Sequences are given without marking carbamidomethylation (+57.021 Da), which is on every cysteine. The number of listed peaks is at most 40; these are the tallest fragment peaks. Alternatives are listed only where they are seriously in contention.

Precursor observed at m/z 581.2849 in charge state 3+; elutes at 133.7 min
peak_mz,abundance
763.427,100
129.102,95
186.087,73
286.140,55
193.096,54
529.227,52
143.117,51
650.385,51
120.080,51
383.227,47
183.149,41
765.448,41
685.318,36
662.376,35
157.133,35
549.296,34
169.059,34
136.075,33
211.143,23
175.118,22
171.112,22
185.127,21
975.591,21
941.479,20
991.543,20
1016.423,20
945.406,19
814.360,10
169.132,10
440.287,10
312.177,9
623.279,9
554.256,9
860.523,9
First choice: LAQALTQAMEGVGHCR [confident, 99%]
PTMs: only the fixed ones | Molecular formula: C71H120N24O23S2 | Error: -4.1 ppm | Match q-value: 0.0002 | Source protein: Recombination protein RecR (recR, Q88F32) | Residues: 43-58 | Observed mass: 1740.833 Da | Stretches of unproven order: L1-A2, Q3-L5, T6-Q7, G11-V12, G13-C15
Peaks accounted for: y4 529.227, y6 685.318, a2 157.133, y1 175.118, b2 185.127, y9 1016.423, y8 945.406, y7 814.360, y11^2 623.279

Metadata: Species of origin: Pseudomonas putida KT2440. The sample: strain: PaW85 (KT2440 isogenic); material: whole cells; genotype: rluA deletion; medium: M9 glucose + casamino acids; time: mid-log phase. The proteins underwent trypsin digestion. Instrument of acquisition: LTQ Orbitrap XL.